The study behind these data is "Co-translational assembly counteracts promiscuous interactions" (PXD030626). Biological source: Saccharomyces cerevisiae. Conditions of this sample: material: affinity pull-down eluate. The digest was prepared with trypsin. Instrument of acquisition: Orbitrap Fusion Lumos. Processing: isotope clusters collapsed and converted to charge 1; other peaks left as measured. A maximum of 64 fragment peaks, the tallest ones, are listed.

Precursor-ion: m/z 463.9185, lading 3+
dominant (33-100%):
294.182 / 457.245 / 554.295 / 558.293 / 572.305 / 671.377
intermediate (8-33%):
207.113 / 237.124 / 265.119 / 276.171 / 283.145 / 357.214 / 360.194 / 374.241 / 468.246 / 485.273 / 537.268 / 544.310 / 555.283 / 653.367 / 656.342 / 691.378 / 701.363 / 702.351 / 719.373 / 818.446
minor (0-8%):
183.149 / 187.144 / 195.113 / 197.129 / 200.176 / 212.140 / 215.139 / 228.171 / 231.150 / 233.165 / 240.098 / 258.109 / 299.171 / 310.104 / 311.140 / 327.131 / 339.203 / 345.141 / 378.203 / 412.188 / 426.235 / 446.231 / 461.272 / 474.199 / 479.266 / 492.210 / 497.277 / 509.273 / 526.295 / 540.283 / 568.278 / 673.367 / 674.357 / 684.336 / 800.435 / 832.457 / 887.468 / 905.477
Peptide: KVEQSFLTYFK [0.99]
Mods: none
Chemical formula: C67H100N14O18
Bond coverage: 8 of 10
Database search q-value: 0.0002
Neutral mass: 1388.734 Da
Order taken from the database: K1-V2, F10-K11
Interpreted peaks: 187.14 -> int(LT-CO) | 197.13 -> int(LT-H2O) | 200.18 -> a2 | 215.14 -> int(LT) | 228.17 -> b2 | 237.12 -> int(TY-CO) | 240.10 -> int(EQ-H2O) | 258.11 -> int(EQ) | 265.12 -> int(TY) | 276.17 -> y2-H2O | 283.15 -> int(YF-CO) | 294.18 -> y2 | 311.14 -> int(YF) | 327.13 -> int(EQS-H2O) | 339.20 -> b3-H2O | 345.14 -> int(EQS) | 357.21 -> b3 | 360.19 -> b6^2+ | 378.20 -> int(LTY) | 412.19 -> int(TYF) | 457.25 -> y3 | 468.25 -> b4-NH3 | 485.27 -> b4 | 492.21 -> int(EQSF) | 540.28 -> y4-H2O | 544.31 -> a5 | 554.30 -> b5-H2O | 555.28 -> b5-NH3 | 558.29 -> y4 | 572.31 -> b5 | 653.37 -> y5-H2O | 671.38 -> y5 | 691.38 -> a6 | 701.36 -> b6-H2O | 702.35 -> b6-NH3 | 719.37 -> b6 | 800.44 -> y6-H2O | 818.45 -> y6 | 832.46 -> b7 | 887.47 -> y7-H2O | 905.48 -> y7